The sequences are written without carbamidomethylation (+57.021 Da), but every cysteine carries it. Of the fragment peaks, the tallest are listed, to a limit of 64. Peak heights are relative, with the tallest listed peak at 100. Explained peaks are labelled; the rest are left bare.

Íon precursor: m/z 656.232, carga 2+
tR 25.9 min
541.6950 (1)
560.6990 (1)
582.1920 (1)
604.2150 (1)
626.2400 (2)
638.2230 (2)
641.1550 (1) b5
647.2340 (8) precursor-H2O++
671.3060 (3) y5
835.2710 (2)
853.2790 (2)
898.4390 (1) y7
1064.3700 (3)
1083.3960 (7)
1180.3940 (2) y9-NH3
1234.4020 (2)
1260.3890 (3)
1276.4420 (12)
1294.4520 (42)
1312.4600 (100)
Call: NDMVQYFGER and an iron(III) ion in place of three protons (+52.911 Da), position not fixed by the fragments
How sure: about even

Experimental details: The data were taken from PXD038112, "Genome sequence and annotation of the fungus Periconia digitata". The biological source of the sample is Periconia digitata. Recorded for this sample: strain: Y3 (CNCM I-4278); material: mycelium. Peptides were produced with trypsin as the protease. Mass spectrometer: timsTOF Pro.